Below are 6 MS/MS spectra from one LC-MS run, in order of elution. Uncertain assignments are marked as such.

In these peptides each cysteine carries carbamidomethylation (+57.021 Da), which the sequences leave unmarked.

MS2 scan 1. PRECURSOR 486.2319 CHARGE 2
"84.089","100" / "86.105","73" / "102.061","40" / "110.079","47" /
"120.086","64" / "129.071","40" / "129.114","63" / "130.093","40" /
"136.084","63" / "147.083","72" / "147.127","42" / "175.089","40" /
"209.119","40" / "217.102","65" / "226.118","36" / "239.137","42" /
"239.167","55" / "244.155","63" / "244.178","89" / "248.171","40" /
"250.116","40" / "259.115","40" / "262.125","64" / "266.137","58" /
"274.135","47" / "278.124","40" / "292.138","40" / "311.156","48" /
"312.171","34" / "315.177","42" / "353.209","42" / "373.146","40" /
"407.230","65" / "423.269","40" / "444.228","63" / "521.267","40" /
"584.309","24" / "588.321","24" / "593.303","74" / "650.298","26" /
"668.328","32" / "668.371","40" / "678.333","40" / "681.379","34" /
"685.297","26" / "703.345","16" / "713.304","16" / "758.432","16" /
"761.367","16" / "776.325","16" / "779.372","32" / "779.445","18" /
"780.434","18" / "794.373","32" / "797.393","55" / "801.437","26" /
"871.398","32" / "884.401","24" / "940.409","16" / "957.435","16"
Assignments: 407.230 (y3) | 521.267 (y4) | 668.328 (y5) | 797.393 (y6) | 884.401 (y7) | 779.372 (y6-H2O)
Candidates, best first: {"SSEFNYPK": "90%"}

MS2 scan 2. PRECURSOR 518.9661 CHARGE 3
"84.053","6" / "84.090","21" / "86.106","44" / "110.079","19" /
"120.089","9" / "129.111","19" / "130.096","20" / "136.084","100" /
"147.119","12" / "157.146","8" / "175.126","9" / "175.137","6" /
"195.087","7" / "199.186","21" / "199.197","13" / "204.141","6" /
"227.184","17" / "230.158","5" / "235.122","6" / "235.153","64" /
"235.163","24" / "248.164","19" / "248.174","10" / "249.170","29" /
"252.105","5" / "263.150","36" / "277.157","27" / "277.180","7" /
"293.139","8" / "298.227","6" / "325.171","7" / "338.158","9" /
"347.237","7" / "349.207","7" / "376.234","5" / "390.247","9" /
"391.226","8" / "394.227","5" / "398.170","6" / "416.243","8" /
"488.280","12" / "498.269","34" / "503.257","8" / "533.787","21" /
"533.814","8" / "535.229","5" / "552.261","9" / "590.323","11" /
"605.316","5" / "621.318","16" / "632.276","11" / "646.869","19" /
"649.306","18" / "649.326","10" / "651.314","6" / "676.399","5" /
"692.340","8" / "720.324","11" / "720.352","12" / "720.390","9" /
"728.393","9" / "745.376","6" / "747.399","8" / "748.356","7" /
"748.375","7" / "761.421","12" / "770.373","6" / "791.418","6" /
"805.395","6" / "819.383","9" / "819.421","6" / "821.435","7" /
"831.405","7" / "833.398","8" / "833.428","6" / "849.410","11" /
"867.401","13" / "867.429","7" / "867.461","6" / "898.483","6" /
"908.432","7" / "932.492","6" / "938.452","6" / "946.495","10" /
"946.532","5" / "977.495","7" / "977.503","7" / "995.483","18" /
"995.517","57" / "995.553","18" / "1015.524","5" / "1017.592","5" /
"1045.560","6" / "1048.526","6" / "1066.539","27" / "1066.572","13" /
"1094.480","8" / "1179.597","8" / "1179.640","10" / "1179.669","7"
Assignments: 277.157 (b2) | 590.323 (b5) | 867.429 (b7) | 1179.640 (b10) | 849.410 (b7-H2O)
Candidates, best first: {"IYNAKNYALKTQK": "40%"}

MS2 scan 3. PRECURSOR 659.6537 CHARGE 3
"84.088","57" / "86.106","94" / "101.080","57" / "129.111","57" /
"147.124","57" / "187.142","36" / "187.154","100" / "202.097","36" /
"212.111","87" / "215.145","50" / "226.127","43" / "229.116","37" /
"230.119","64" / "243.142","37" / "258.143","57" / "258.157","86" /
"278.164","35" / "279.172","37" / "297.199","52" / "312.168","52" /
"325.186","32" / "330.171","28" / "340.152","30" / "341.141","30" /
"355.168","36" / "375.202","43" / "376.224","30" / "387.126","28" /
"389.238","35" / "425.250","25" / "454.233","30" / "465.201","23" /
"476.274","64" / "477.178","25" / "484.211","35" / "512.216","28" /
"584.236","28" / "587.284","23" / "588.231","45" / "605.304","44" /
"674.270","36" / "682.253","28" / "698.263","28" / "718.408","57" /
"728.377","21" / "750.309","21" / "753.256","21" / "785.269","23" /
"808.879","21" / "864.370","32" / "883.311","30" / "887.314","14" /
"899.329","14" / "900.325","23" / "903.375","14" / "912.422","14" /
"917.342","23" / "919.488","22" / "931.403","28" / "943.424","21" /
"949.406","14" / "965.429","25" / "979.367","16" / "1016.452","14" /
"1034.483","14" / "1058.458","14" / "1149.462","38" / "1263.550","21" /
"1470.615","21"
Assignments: 389.238 (y3) | 476.274 (y4) | 605.304 (y5) | 718.408 (y6) | 919.488 (y8) | 1034.483 (y9) | 1263.550 (y11) | 943.424 (b9) | 1058.458 (b10) | 258.143 (y2-H2O) | 808.879 (y14-H2O^2+) | 325.186 (b4-H2O) | 454.233 (b5-NH3)
Candidates, best first: {"GATIQDKNDDSNLESLEK": "90%"}

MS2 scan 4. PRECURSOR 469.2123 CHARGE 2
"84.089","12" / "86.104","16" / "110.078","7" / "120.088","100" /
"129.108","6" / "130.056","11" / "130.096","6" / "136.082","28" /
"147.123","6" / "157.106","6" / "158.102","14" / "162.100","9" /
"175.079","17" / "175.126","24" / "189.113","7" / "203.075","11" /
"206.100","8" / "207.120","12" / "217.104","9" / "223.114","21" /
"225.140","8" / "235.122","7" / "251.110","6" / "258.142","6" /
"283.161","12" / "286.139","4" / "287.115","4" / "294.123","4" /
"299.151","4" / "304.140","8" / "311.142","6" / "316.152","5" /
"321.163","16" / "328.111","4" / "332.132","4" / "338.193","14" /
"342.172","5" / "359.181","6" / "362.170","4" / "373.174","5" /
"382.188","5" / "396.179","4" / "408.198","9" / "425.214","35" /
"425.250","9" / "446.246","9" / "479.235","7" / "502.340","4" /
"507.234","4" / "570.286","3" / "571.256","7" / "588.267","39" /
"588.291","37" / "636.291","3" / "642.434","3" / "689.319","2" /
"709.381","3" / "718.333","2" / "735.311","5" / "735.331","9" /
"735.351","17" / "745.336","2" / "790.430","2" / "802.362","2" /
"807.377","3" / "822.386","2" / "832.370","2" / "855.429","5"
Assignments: 425.214 (y3) | 588.267 (y4) | 735.351 (y5) | 822.386 (y6) | 571.256 (y4-NH3) | 718.333 (y5-NH3)
Candidates, best first: {"DSFYSYR": "90%"}

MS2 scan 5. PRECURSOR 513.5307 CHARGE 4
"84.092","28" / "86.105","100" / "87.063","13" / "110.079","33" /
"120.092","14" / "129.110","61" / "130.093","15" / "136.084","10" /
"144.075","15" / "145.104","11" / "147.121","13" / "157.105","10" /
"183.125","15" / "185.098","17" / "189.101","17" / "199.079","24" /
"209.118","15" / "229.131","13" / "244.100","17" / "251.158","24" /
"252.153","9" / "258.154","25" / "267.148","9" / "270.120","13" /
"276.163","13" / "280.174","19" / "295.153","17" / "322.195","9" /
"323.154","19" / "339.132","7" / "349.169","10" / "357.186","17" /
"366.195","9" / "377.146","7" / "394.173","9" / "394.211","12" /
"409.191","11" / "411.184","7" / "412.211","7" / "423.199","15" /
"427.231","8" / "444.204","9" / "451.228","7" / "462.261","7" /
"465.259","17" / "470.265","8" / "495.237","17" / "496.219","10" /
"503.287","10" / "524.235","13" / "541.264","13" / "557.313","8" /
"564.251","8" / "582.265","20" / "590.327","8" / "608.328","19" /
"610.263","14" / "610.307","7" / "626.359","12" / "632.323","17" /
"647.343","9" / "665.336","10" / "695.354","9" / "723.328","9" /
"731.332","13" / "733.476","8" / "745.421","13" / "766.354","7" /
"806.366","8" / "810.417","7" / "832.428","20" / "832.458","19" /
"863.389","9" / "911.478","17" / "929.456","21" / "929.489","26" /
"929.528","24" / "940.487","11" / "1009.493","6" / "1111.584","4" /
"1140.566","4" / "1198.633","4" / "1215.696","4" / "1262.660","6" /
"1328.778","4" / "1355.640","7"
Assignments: 503.287 (y4) | 632.323 (y5) | 745.421 (y6) | 832.428 (y7) | 929.489 (y8) | 465.259 (y8^2+) | 608.328 (y11^2+) | 723.328 (b7) | 911.478 (y8-H2O) | 1111.584 (y10-NH3) | 1198.633 (y11-NH3)
Candidates, best first: {"IDTANAHLSAKPSIENLEK": "90%"}

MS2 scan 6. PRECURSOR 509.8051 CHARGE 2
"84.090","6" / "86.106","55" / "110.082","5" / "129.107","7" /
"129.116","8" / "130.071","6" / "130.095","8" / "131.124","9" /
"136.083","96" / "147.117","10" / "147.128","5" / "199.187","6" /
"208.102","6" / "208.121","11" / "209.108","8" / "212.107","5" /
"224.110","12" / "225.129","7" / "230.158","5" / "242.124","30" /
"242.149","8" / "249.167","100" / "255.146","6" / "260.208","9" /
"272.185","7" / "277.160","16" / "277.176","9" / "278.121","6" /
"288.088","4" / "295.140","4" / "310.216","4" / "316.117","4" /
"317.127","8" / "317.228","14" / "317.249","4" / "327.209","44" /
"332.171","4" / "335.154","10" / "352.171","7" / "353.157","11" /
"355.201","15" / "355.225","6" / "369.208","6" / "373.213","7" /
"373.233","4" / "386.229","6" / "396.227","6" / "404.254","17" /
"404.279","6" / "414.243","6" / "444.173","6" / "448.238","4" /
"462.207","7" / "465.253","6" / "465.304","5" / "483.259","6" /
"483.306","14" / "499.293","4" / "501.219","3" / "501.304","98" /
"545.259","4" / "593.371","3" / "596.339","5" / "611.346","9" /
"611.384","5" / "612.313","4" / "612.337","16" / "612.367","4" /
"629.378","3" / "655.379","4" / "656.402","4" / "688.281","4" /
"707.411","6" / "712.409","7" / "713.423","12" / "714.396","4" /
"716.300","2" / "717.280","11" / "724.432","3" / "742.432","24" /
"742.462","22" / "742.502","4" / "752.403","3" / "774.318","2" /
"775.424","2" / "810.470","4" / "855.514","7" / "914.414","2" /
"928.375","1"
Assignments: 404.254 (y4) | 501.304 (y5) | 742.432 (y7) | 855.514 (y8) | 277.160 (b2) | 242.149 (y5-H2O^2+) | 611.346 (y6-H2O) | 612.337 (y6-NH3) | 724.432 (y7-H2O)
Candidates, best first: {"YILQPSGLK": "95%"}

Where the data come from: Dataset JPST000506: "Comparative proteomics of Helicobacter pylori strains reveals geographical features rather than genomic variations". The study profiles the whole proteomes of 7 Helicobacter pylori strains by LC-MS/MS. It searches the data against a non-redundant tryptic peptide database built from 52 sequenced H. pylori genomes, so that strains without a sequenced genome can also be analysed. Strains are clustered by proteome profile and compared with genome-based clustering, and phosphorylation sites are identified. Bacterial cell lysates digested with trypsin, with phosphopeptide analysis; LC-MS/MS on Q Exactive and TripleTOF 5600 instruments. The sample: organism: Helicobacter pylori. The protease used was trypsin.